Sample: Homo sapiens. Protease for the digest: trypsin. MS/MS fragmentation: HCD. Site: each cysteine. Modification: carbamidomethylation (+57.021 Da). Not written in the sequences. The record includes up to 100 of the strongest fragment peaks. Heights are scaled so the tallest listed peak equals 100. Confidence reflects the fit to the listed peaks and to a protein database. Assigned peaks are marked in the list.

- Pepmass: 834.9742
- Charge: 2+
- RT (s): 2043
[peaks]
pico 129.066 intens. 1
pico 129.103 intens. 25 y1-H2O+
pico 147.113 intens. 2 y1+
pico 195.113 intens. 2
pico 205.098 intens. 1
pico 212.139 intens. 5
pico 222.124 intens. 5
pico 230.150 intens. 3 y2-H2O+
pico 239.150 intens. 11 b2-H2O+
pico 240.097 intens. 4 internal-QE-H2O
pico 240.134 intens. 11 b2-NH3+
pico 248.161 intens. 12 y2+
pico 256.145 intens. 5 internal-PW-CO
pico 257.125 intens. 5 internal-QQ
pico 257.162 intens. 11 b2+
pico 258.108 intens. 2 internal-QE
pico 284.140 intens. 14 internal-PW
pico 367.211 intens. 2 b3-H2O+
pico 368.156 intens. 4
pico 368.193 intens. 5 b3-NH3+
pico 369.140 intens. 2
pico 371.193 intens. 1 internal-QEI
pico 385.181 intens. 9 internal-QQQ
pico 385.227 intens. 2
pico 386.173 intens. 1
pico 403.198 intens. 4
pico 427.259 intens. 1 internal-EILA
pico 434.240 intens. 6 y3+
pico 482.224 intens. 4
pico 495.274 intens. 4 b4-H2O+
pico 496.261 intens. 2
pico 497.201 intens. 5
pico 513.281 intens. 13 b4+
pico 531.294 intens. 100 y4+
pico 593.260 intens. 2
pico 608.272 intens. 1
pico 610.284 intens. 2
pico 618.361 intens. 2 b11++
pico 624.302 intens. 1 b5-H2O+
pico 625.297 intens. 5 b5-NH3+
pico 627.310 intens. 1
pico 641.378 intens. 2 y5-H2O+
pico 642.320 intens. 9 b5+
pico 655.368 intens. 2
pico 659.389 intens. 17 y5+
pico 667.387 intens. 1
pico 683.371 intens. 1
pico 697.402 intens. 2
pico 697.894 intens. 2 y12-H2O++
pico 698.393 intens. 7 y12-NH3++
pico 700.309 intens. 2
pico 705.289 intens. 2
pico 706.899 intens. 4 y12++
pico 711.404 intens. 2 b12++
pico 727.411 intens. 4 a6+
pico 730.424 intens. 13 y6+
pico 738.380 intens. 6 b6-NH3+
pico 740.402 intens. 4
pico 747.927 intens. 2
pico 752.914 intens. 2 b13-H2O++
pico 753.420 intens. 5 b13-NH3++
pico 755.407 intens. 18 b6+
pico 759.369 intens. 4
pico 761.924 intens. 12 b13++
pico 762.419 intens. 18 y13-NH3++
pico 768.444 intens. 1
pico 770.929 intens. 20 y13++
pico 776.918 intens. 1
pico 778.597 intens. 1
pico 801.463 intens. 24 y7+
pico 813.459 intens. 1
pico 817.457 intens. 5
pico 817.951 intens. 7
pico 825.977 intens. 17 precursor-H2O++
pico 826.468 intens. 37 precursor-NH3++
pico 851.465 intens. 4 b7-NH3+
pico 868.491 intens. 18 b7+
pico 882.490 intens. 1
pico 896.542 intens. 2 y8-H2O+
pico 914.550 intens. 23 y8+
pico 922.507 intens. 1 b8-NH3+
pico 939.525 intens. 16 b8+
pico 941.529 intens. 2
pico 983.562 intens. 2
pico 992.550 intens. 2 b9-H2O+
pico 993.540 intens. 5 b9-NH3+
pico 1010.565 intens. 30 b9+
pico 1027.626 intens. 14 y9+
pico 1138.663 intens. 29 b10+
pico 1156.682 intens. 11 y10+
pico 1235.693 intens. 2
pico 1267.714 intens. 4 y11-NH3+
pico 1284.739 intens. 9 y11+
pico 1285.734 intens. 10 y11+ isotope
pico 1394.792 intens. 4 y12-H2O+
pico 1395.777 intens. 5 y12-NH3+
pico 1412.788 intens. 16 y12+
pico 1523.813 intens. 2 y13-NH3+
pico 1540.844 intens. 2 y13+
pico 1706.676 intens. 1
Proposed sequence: KQQQEILAAKPWTK
Estimated probability: 99%
Modifications: none
Formula: C76H125N21O21
Precursor error: -1.2 ppm
Matched intensity: 89%
Bond coverage: 13 of 13
From protein: COP9 signalosome complex subunit 5 (COPS5, Q92905)
Position in protein: 34-47
Species: Homo sapiens
Stretches of unproven order: none